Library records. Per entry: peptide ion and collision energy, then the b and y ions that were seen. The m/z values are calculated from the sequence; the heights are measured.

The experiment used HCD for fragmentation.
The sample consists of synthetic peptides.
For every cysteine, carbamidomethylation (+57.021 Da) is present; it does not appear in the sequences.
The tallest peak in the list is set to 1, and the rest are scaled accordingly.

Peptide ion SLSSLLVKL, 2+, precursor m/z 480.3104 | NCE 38
[260.20:1.00] "y2",
[288.16:0.97] "b3",
[201.12:0.75] "b2",
[759.50:0.35] "y7",
[359.27:0.30] "y3",
[472.35:0.13] "y4",
[672.47:0.09] "y6",
[132.10:0.08] "y1",
[585.43:0.07] "y5",
[488.27:0.03] "b5",
[375.19:0.02] "b4"

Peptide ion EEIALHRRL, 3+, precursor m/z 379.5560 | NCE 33
[383.25:1.00] "y6++",
[439.79:0.38] "y7++",
[291.19:0.15] "y4++",
[347.73:0.15] "y5++",
[504.31:0.08] "y8++",
[259.09:0.02] "b2",
[288.20:0.02] "y2",
[581.36:0.01] "y4"

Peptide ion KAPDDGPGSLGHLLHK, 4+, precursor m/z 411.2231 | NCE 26
[481.28:1.00] "y9++",
[353.54:0.66] "y10+++",
[529.81:0.54] "y10++",
[412.22:0.37] "b4",
[527.25:0.33] "b5",
[584.27:0.32] "b6",
[452.77:0.22] "y8++",
[704.42:0.21] "y6",
[147.11:0.14] "y1",
[264.13:0.13] "b5++",
[409.26:0.13] "y7++",
[284.17:0.12] "y2",
[352.71:0.11] "y6++",
[510.34:0.11] "y4",
[558.32:0.11] "y11++",
[200.14:0.09] "b2",
[397.26:0.09] "y3",
[372.55:0.05] "y11+++",
[647.40:0.05] "y5",
[324.20:0.04] "y5++",
[817.50:0.04] "y7",
[961.56:0.04] "y9",
[292.64:0.03] "b6++",
[297.19:0.03] "b3",
[481.58:0.03] "y14+++",
[904.54:0.02] "y8"

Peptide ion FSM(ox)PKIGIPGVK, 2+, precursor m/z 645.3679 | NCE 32
[400.26:1.00] "y4",
[908.59:0.57] "y9",
[147.11:0.36] "y1",
[454.80:0.22] "y9++",
[570.36:0.21] "y6",
[683.45:0.20] "y7",
[528.32:0.15] "y10++",
[890.48:0.15] "b8",
[571.83:0.12] "y11++",
[235.11:0.11] "b2",
[246.18:0.09] "y2",
[382.14:0.09] "b3",
[303.20:0.08] "y3",
[811.54:0.08] "y8",
[1044.55:0.08] "b10",
[720.37:0.05] "b6",
[777.40:0.05] "b7",
[406.27:0.04] "y8++",
[1143.62:0.04] "b11",
[513.34:0.03] "y5",
[522.78:0.01] "b10++"

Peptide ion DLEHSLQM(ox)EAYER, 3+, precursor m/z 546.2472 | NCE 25
[467.22:1.00] "y3",
[538.26:0.92] "y4",
[667.30:0.74] "y5",
[823.39:0.57] "b7",
[814.34:0.54] "y6",
[485.72:0.48] "b8++",
[412.20:0.38] "b7++",
[550.24:0.36] "b9++",
[407.67:0.35] "y6++",
[704.81:0.35] "y11++",
[695.34:0.32] "b6",
[229.12:0.17] "b2",
[304.16:0.16] "y2",
[471.70:0.14] "y7++",
[175.12:0.13] "y1",
[582.25:0.12] "b5",
[970.43:0.11] "b8",
[495.22:0.08] "b4",
[585.76:0.07] "b10++",
[640.29:0.06] "y10++",
[1099.47:0.06] "b9",
[348.17:0.02] "b6++",
[358.16:0.02] "b3",
[528.24:0.02] "y8++",
[942.40:0.02] "y7",
[761.35:0.01] "y12++"

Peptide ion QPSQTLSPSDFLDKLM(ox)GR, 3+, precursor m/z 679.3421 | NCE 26
[691.34:1.00] "y12++",
[647.83:0.67] "y11++",
[747.88:0.61] "y13++",
[798.41:0.52] "y14++",
[905.95:0.18] "y16++",
[498.27:0.12] "y8++",
[735.38:0.09] "y6",
[310.68:0.06] "y5++",
[313.15:0.06] "b3",
[492.26:0.06] "y4",
[620.35:0.06] "y5",
[848.47:0.06] "y7",
[175.12:0.03] "y1"

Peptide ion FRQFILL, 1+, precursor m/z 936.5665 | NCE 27
[805.47:1.00] "b6",
[304.18:0.66] "b2",
[692.39:0.28] "b5",
[432.24:0.27] "b3",
[579.30:0.23] "b4"

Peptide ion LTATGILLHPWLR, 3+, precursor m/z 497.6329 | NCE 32
[571.34:1.00] "y4",
[708.39:0.74] "y5",
[821.48:0.46] "y6",
[934.56:0.44] "y7",
[638.88:0.43] "y11++",
[603.36:0.37] "y10++",
[215.14:0.26] "b2",
[552.84:0.26] "y9++",
[689.40:0.19] "y12++",
[467.78:0.18] "y7++",
[354.70:0.13] "y5++",
[1104.67:0.11] "y9",
[175.12:0.09] "y1",
[524.33:0.07] "y8++",
[411.24:0.06] "y6++",
[286.18:0.05] "b3",
[474.28:0.05] "y3",
[444.25:0.04] "b5",
[1047.65:0.04] "y8",
[288.20:0.03] "y2",
[557.33:0.03] "b6",
[1205.72:0.03] "y10",
[670.41:0.01] "b7"

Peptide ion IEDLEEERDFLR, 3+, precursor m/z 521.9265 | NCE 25
[661.32:1.00] "y10++",
[725.84:0.67] "y11++",
[243.13:0.15] "b2",
[603.81:0.11] "y9++",
[547.27:0.06] "y8++",
[358.16:0.03] "b3",
[418.22:0.03] "y6++",
[435.27:0.02] "y3",
[482.75:0.02] "y7++"

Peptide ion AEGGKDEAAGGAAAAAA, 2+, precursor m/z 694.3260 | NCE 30
[507.73:1.00] "b12++",
[543.25:1.00] "b13++",
[472.21:0.45] "b11++",
[578.77:0.44] "b14++",
[161.09:0.16] "y2",
[1014.45:0.14] "b12",
[829.37:0.12] "b9",
[1085.49:0.12] "b13",
[614.28:0.11] "b15++",
[201.09:0.10] "b2",
[758.33:0.10] "b8",
[943.41:0.10] "b11",
[1156.52:0.10] "b14",
[232.13:0.07] "y3",
[687.29:0.05] "b7",
[558.25:0.04] "b6",
[886.39:0.04] "b10",
[443.22:0.03] "b5",
[443.70:0.03] "b10++",
[1227.56:0.03] "b15",
[258.11:0.02] "b3",
[303.17:0.02] "y4",
[374.20:0.02] "y5",
[649.80:0.02] "b16++",
[415.19:0.01] "b9++"